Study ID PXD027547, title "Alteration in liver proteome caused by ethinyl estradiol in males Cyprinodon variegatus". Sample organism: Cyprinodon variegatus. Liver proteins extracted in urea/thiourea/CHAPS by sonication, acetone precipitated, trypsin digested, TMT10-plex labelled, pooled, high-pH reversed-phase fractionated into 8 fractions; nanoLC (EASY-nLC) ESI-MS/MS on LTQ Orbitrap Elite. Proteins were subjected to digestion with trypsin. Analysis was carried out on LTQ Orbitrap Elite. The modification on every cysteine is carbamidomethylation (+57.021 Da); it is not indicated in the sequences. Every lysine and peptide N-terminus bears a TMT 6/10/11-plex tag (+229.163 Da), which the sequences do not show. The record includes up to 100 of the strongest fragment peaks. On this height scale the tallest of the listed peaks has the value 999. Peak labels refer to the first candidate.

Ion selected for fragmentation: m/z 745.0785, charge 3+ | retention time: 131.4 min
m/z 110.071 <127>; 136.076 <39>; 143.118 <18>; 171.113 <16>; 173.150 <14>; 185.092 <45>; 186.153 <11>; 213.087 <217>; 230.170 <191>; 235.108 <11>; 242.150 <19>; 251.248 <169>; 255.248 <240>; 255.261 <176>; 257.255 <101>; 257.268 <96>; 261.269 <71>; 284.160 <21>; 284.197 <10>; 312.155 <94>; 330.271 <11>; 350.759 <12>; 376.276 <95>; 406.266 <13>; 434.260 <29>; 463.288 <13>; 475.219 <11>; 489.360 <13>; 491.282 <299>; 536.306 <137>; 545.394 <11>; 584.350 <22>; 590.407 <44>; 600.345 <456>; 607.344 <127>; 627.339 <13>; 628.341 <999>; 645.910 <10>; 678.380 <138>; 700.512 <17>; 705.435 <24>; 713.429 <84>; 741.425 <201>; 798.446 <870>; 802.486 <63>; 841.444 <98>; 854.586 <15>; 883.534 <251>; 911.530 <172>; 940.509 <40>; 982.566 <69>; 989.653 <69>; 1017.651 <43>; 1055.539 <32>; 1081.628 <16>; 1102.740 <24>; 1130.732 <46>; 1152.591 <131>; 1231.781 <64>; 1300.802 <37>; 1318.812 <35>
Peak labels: 376.28 is y1 +K, 536.31 is y2 +C, 607.34 is y3 +A, 678.38 is y4 +A, 841.44 is y5 +Y, 940.51 is y6 +V, 1055.54 is y7 +D, 1152.59 is y8 +P, 434.26 is b2 +GF, 491.28 is b3 +G, 628.34 is b4 +H, 741.43 is b5 +I, 798.45 is b6 +G, 911.53 is b7 +I, 982.57 is b8 +A, 1081.63 is b9 +V, 406.27 is a2, 463.29 is a3, 600.35 is a4, 713.43 is a5, 883.53 is a7, 143.12 is IG-28 internal, 171.11 is IG internal, 185.09 is PD-28 internal, 213.09 is PD internal, 235.11 is YA internal, 242.15 is GIA internal, 284.20 is IGI internal, 312.16 is VPD internal, 475.22 is PDVY internal, 110.07 is imm H, 136.08 is imm Y, 230.17 is tag ion
Match: GFGHIGIAVPDVYAACK (confidence 99%)
PTMs: only the fixed ones
Chemical formula: C97[13C]8H163N23[15N]2O26S
Calculated mass: 2232.2131 Da
Mass error: +0.3 ppm
Explained intensity: 77%
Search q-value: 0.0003
Source protein: Lactoylglutathione lyase (A0A3Q2CG04)
Residues: 118-134
Organism: Cyprinodon variegatus
Order not fixed by the main ion series: G1-F2
Likely also present: IKPGYLTSLPDTLK (3+), giving 489.36 is y2, 590.41 is y3, 700.51 is b2, 705.44 is y4, 802.49 is y5, 854.59 is b4, 1017.65 is b5, 1130.73 is b6, 1231.78 is b7, 1318.81 is b8